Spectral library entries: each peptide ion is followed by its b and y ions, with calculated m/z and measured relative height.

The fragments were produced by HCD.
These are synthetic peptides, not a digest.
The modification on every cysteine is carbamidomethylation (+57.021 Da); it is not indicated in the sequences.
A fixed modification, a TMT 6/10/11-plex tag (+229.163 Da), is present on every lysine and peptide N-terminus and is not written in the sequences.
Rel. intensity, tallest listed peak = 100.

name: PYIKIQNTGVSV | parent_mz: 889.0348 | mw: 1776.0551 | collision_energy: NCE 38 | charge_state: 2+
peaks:
- Masse 737.445 Int. 100 <b9++>
- Masse 658.411 Int. 46 <b7++>
- Masse 601.389 Int. 35 <b6++>
- Masse 786.979 Int. 34 <b10++>
- Masse 708.934 Int. 33 <b8++>
- Masse 490.286 Int. 25 <b2+>
- Masse 603.370 Int. 21 <b3+>
- Masse 830.495 Int. 16 <b11++>
- Masse 205.118 Int. 12 <y2+>
- Masse 960.628 Int. 12 <b4+>
- Masse 1174.699 Int. 7 <y9+>
- Masse 1073.712 Int. 6 <b5+>
- Masse 1315.814 Int. 5 <b7+>
- Masse 1201.771 Int. 4 <b6+>
- Masse 1287.783 Int. 3 <y10+>
- Masse 118.086 Int. 1 <y1+>
- Masse 327.223 Int. 1 <b1+>
- Masse 1473.883 Int. 1 <b9+>

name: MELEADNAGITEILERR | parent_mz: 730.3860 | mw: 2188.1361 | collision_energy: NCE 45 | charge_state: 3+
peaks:
- Masse 490.253 Int. 100 <b2+>
- Masse 175.119 Int. 96 <y1+>
- Masse 732.380 Int. 74 <b4+>
- Masse 603.337 Int. 63 <b3+>
- Masse 918.444 Int. 49 <b6+>
- Masse 361.211 Int. 39 <b1+>
- Masse 166.114 Int. 21 <y2++>
- Masse 803.417 Int. 19 <b5+>
- Masse 1032.487 Int. 13 <b7+>
- Masse 331.220 Int. 12 <y2+>
- Masse 636.357 Int. 11 <y11++>
- Masse 343.719 Int. 10 <y5++>
- Masse 686.431 Int. 5 <y5+>
- Masse 1160.546 Int. 5 <b9+>
- Masse 460.263 Int. 4 <y3+>
- Masse 573.347 Int. 4 <y4+>
- Masse 916.521 Int. 4 <y7+>
- Masse 1103.524 Int. 4 <b8+>
- Masse 729.389 Int. 3 <y13++>
- Masse 458.764 Int. 2 <y7++>
- Masse 515.306 Int. 2 <y8++>
- Masse 579.336 Int. 2 <y10++>

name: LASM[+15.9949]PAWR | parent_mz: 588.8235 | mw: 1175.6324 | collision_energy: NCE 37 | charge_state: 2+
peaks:
- Masse 361.198 Int. 100 <y2+>
- Masse 175.119 Int. 61 <y1+>
- Masse 816.449 Int. 51 <b6+>
- Masse 343.254 Int. 26 <b1+>
- Masse 501.323 Int. 22 <b3+>
- Masse 414.291 Int. 17 <b2+>
- Masse 648.359 Int. 17 <b4+>
- Masse 529.288 Int. 16 <y4+>
- Masse 834.393 Int. 4 <y7+>
- Masse 763.356 Int. 2 <y6+>

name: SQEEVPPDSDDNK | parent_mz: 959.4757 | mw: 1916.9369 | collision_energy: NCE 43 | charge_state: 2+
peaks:
- Masse 703.346 Int. 100 <b4+>
- Masse 574.303 Int. 44 <b3+>
- Masse 490.319 Int. 38 <y2+>
- Masse 1116.537 Int. 21 <y8+>
- Masse 802.414 Int. 19 <b5+>
- Masse 317.202 Int. 18 <b1+>
- Masse 605.346 Int. 18 <y3+>
- Masse 445.261 Int. 17 <b2+>
- Masse 807.405 Int. 15 <y5+>
- Masse 376.276 Int. 13 <y1+>
- Masse 1019.484 Int. 10 <y7+>
- Masse 922.432 Int. 5 <y6+>
- Masse 558.772 Int. 4 <y8++>
- Masse 510.246 Int. 2 <y7++>
- Masse 720.373 Int. 2 <y4+>
- Masse 899.467 Int. 2 <b6+>
- Masse 1215.605 Int. 1 <y9+>

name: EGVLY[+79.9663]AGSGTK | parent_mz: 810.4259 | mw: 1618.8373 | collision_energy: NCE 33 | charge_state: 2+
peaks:
- Masse 515.303 Int. 100 <b3+>
- Masse 359.213 Int. 78 <b1+>
- Masse 749.435 Int. 63 <y6+>
- Masse 376.276 Int. 56 <y1+>
- Masse 628.387 Int. 54 <b4+>
- Masse 678.398 Int. 50 <y5+>
- Masse 416.234 Int. 48 <b2+>
- Masse 1105.549 Int. 33 <y8+>
- Masse 871.416 Int. 32 <b5+>
- Masse 534.345 Int. 29 <y3+>
- Masse 992.465 Int. 27 <y7+>
- Masse 1261.639 Int. 24 <y10+>
- Masse 621.377 Int. 20 <y4+>
- Masse 477.323 Int. 18 <y2+>
- Masse 942.453 Int. 17 <b6+>
- Masse 999.475 Int. 11 <b7+>
- Masse 1244.576 Int. 7 <b10+>
- Masse 1086.507 Int. 6 <b8+>
- Masse 1204.618 Int. 6 <y9+>

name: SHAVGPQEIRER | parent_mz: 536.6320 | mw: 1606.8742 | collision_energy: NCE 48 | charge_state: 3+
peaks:
- Masse 454.261 Int. 100 <b2+>
- Masse 227.634 Int. 62 <b2++>
- Masse 525.298 Int. 55 <b3+>
- Masse 175.119 Int. 45 <y1+>
- Masse 317.202 Int. 33 <b1+>
- Masse 287.177 Int. 16 <y4++>
- Masse 263.153 Int. 15 <b3++>
- Masse 624.367 Int. 15 <b4+>
- Masse 304.162 Int. 11 <y2+>
- Masse 681.388 Int. 10 <b5+>
- Masse 492.765 Int. 8 <y8++>
- Masse 927.501 Int. 7 <y7+>
- Masse 341.198 Int. 6 <b5++>
- Masse 464.254 Int. 6 <y7++>
- Masse 984.522 Int. 6 <y8+>
- Masse 573.347 Int. 5 <y4+>
- Masse 577.817 Int. 4 <y10++>
- Masse 542.299 Int. 3 <y9++>
- Masse 312.687 Int. 2 <b4++>
- Masse 646.347 Int. 2 <y11++>
- Masse 830.448 Int. 2 <y6+>
- Masse 1083.591 Int. 2 <y9+>
- Masse 453.753 Int. 1 <b7++>
- Masse 460.263 Int. 1 <y3+>
- Masse 702.389 Int. 1 <y5+>

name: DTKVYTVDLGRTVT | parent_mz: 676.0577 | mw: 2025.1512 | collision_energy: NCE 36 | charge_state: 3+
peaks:
- Masse 690.892 Int. 100 <b8++>
- Masse 646.388 Int. 63 <y6+>
- Masse 533.321 Int. 28 <b5++>
- Masse 583.845 Int. 21 <b6++>
- Masse 451.789 Int. 17 <b4++>
- Masse 345.197 Int. 15 <b1+>
- Masse 841.488 Int. 15 <y13++>
- Masse 402.255 Int. 13 <b3++>
- Masse 633.379 Int. 12 <b7++>
- Masse 775.945 Int. 10 <b10++>
- Masse 747.434 Int. 9 <b9++>
- Masse 961.531 Int. 9 <y9+>
- Masse 761.415 Int. 8 <y7+>
- Masse 1124.595 Int. 8 <y10+>
- Masse 1223.663 Int. 8 <y11+>
- Masse 860.484 Int. 7 <y8+>
- Masse 904.520 Int. 6 <b12++>
- Masse 120.066 Int. 3 <y1+>
- Masse 219.134 Int. 3 <y2+>
- Masse 446.245 Int. 3 <b2+>
- Masse 790.964 Int. 3 <y12++>

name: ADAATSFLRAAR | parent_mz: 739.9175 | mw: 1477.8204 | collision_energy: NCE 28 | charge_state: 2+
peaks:
- Masse 416.234 Int. 100 <b2+>
- Masse 532.304 Int. 81 <y10++>
- Masse 175.119 Int. 48 <y1+>
- Masse 1304.716 Int. 42 <b11+>
- Masse 1063.601 Int. 40 <y10+>
- Masse 652.862 Int. 36 <b11++>
- Masse 301.207 Int. 35 <b1+>
- Masse 487.271 Int. 27 <b3+>
- Masse 746.388 Int. 23 <b6+>
- Masse 893.457 Int. 19 <b7+>
- Masse 581.825 Int. 18 <b9++>
- Masse 317.193 Int. 16 <y3+>
- Masse 659.356 Int. 15 <b5+>
- Masse 558.308 Int. 13 <b4+>
- Masse 992.564 Int. 11 <y9+>
- Masse 1162.642 Int. 10 <b9+>
- Masse 1006.541 Int. 8 <b8+>
- Masse 589.817 Int. 6 <y11++>
- Masse 617.343 Int. 6 <b10++>
- Masse 733.447 Int. 6 <y6+>

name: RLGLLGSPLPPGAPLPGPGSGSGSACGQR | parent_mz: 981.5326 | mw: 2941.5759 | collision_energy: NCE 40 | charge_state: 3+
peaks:
- Masse 1274.554 Int. 100 <y14+>
- Masse 1136.735 Int. 55 <b9+>
- Masse 568.871 Int. 37 <b9++>
- Masse 1177.501 Int. 35 <y13+>
- Masse 1023.427 Int. 33 <y11+>
- Masse 637.781 Int. 29 <y14++>
- Masse 560.744 Int. 28 <y12++>
- Masse 879.374 Int. 28 <y9+>
- Masse 1120.480 Int. 27 <y12+>
- Masse 694.435 Int. 25 <b12++>
- Masse 463.803 Int. 23 <b7++>
- Masse 966.406 Int. 22 <y10+>
- Masse 1484.691 Int. 21 <y16+>
- Masse 617.398 Int. 19 <b10++>
- Masse 729.953 Int. 19 <b13++>
- Masse 175.119 Int. 18 <y1+>
- Masse 512.329 Int. 18 <b8++>
- Masse 926.598 Int. 17 <b7+>
- Masse 735.320 Int. 16 <y7+>
- Masse 822.352 Int. 15 <y8+>
- Masse 1023.651 Int. 11 <b8+>
- Masse 1458.899 Int. 10 <b13+>
- Masse 520.230 Int. 9 <y4+>
- Masse 386.271 Int. 8 <b1+>
- Masse 589.254 Int. 8 <y13++>
- Masse 591.267 Int. 8 <y5+>
- Masse 678.299 Int. 7 <y6+>
- Masse 1709.802 Int. 7 <y19+>
- Masse 839.566 Int. 6 <b6+>
- Masse 903.931 Int. 6 <y20++>
- Masse 360.199 Int. 5 <y3+>
- Masse 1387.862 Int. 5 <b12+>
- Masse 303.178 Int. 4 <y2+>
- Masse 420.287 Int. 4 <b6++>
- Masse 782.545 Int. 4 <b5+>
- Masse 1612.750 Int. 4 <y18+>
- Masse 391.776 Int. 3 <b5++>
- Masse 665.924 Int. 3 <b11++>
- Masse 669.461 Int. 3 <b4+>
- Masse 778.480 Int. 3 <b14++>
- Masse 835.022 Int. 3 <b15++>
- Masse 368.164 Int. 2 <y7++>
- Masse 1555.728 Int. 2 <y17+>
- Masse 1669.036 Int. 2 <b15+>
- Masse 1806.855 Int. 2 <y20+>
- Masse 694.323 Int. 1 <y15++>

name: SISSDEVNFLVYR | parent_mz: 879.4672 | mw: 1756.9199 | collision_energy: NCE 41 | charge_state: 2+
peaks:
- Masse 848.420 Int. 100 <b6+>
- Masse 317.202 Int. 92 <b1+>
- Masse 719.377 Int. 69 <b5+>
- Masse 175.119 Int. 67 <y1+>
- Masse 1061.531 Int. 55 <b8+>
- Masse 1039.557 Int. 38 <y8+>
- Masse 947.488 Int. 36 <b7+>
- Masse 430.286 Int. 27 <b2+>
- Masse 910.515 Int. 21 <y7+>
- Masse 338.182 Int. 19 <y2+>
- Masse 517.318 Int. 18 <b3+>
- Masse 1328.648 Int. 16 <y11+>
- Masse 550.335 Int. 12 <y4+>
- Masse 1208.600 Int. 12 <b9+>
- Masse 604.350 Int. 11 <b4+>
- Masse 437.251 Int. 10 <y3+>
- Masse 697.403 Int. 10 <y5+>
- Masse 811.446 Int. 9 <y6+>
- Masse 1241.616 Int. 8 <y10+>
- Masse 1441.732 Int. 7 <y12+>
- Masse 1154.584 Int. 5 <y9+>
- Masse 1321.684 Int. 4 <b10+>

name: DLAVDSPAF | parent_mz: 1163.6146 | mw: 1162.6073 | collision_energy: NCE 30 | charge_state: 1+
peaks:
- Masse 743.414 Int. 100 <b5+>
- Masse 830.446 Int. 53 <b6+>
- Masse 529.318 Int. 41 <b3+>
- Masse 628.387 Int. 35 <b4+>
- Masse 345.197 Int. 21 <b1+>
- Masse 458.281 Int. 19 <b2+>
- Masse 998.536 Int. 11 <b8+>
- Masse 334.176 Int. 6 <y3+>
- Masse 927.498 Int. 4 <b7+>
- Masse 421.208 Int. 2 <y4+>
- Masse 819.425 Int. 1 <y8+>

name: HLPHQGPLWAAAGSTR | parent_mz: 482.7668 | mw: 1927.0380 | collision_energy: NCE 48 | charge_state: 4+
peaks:
- Masse 480.313 Int. 100 <b2+>
- Masse 367.229 Int. 67 <b1+>
- Masse 450.256 Int. 59 <b6++>
- Masse 420.220 Int. 52 <y4+>
- Masse 491.257 Int. 40 <y5+>
- Masse 357.716 Int. 36 <b4++>
- Masse 421.745 Int. 31 <b5++>
- Masse 175.119 Int. 29 <y1+>
- Masse 562.294 Int. 27 <y6+>
- Masse 714.425 Int. 18 <b4+>
- Masse 498.782 Int. 14 <b7++>
- Masse 633.331 Int. 11 <y7+>
- Masse 555.325 Int. 9 <b8++>
- Masse 289.187 Int. 8 <b3++>
- Masse 363.199 Int. 8 <y3+>
- Masse 276.167 Int. 7 <y2+>
- Masse 577.366 Int. 5 <b3+>
- Masse 240.660 Int. 3 <b2++>
- Masse 842.483 Int. 3 <b5+>
- Masse 300.506 Int. 2 <b6+++>
- Masse 899.505 Int. 2 <b6+>
- Masse 585.316 Int. 1 <b15+++>
- Masse 683.883 Int. 1 <b10++>